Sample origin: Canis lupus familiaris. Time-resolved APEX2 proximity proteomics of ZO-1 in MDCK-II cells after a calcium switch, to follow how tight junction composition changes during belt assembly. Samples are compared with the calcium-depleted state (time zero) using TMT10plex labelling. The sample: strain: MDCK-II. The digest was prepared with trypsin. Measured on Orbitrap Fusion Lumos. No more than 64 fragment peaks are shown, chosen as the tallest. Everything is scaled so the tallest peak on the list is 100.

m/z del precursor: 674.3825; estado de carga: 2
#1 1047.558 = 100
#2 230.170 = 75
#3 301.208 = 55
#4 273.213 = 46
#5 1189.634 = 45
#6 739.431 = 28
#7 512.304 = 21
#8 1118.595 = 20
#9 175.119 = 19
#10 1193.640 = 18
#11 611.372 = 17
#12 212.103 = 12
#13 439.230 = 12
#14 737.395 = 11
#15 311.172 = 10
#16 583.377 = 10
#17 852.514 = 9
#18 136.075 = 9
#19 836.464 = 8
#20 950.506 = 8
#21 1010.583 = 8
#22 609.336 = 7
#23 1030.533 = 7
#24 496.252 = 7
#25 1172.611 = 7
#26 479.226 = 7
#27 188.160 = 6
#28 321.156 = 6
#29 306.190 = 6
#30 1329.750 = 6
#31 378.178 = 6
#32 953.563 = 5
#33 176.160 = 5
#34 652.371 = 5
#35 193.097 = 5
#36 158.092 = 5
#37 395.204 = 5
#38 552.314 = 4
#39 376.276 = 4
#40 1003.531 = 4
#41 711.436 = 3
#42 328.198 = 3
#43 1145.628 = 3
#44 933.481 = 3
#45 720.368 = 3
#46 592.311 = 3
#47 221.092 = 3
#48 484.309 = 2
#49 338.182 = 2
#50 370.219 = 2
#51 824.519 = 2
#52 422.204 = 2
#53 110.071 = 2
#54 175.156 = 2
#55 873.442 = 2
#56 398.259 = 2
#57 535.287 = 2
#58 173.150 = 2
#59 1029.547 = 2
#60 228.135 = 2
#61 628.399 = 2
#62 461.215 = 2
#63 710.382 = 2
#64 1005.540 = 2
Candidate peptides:
#1 [TMT6plex]-APNVQLTGYR - 99%
Precursor error: -0.4 ppm
Intensity explained: 78%
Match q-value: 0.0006
Termini: one end was not made by the enzyme
Order not fixed by the main ion series: none
Fragment assignments: imm(Y) = 136.075, y1-NH3 = 158.092, y1 = 175.119, GY-CO internal = 193.097, PN internal = 212.103, GY internal = 221.092, VQ internal = 228.135, cleaved tag = 230.170, a1 = 273.213, b1 = 301.208, PNV internal = 311.172, y2-NH3 = 321.156, y2 = 338.182, y3-NH3 = 378.178, y3 = 395.204, b2 = 398.259, PNVQ internal = 439.230, y4-NH3 = 479.226, a3 = 484.309, y4 = 496.252, b3 = 512.304, PNVQL internal = 552.314, a4 = 583.377, y5-NH3 = 592.311, y5 = 609.336, b4 = 611.372, a5 = 711.436, y6-NH3 = 720.368, y6 = 737.395, b5 = 739.431, a6 = 824.519, y7 = 836.464, b6 = 852.514, y8-NH3 = 933.481, y8 = 950.506, b7 = 953.563, b8 = 1010.583, y9-H2O = 1029.547, y9-NH3 = 1030.533, y9 = 1047.558